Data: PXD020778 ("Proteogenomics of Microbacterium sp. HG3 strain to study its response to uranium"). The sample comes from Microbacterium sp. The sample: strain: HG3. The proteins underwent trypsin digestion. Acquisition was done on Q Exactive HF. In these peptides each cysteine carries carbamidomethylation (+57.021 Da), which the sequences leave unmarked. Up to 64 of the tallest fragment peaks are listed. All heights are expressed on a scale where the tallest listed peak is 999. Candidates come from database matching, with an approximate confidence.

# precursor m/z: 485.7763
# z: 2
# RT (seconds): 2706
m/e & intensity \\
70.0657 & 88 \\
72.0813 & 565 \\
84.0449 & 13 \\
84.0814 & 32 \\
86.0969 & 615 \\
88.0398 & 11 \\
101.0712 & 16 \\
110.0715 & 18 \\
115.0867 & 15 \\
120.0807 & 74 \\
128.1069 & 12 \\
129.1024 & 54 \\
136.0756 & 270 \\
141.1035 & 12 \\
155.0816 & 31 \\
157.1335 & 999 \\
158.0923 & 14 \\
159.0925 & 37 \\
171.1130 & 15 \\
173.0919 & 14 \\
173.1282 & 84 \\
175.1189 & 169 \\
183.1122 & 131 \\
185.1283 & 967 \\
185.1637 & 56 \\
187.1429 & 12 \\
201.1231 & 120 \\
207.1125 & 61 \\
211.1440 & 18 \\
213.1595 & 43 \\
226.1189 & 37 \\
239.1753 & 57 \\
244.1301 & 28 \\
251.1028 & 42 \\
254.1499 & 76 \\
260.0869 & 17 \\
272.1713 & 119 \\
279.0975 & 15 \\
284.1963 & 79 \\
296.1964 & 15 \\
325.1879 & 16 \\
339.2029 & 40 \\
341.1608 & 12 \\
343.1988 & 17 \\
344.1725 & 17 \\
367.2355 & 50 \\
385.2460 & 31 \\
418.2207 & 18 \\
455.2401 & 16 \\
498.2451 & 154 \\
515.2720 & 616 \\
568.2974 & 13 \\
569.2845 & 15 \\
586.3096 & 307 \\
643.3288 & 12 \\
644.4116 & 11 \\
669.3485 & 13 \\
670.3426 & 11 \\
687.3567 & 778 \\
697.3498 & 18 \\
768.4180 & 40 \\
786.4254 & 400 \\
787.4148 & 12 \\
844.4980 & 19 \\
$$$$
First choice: ALVTAPGWR, probability 99%
Mods: none; Molecular formula: C45H71N13O11; Theoretical neutral mass: 969.5396 Da; Bond coverage: 6 of 8; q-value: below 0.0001; Residues the ladder does not order: A1-L2, G7-W8
Ions assigned: 157.1335 a2+, 185.1283 b2+, 687.3567 y6+, 515.2720 y4+, 86.0969 immonium L/I, 72.0813 immonium V, 786.4254 y7+, 586.3096 y5+, 175.1189 y1+, 498.2451 y4-NH3+, 183.1122 int(VT-H2O), 201.1231 int(VT), 70.0657 immonium P, 173.1282 int(VT-CO), 284.1963 b3+, 185.1637 int(LV-CO), 367.2355 b4-H2O+, 213.1595 int(LV), 768.4180 y7-H2O+, 159.0925 immonium W, 226.1189 int(APG), 385.2460 b4+, 155.0816 int(PG), 418.2207 y3+, 344.1725 y2-NH3+, 569.2845 y5-NH3+, 173.0919 int(TA), 158.0923 y1-NH3+, 669.3485 y6-H2O+, 341.1608 int(PGW)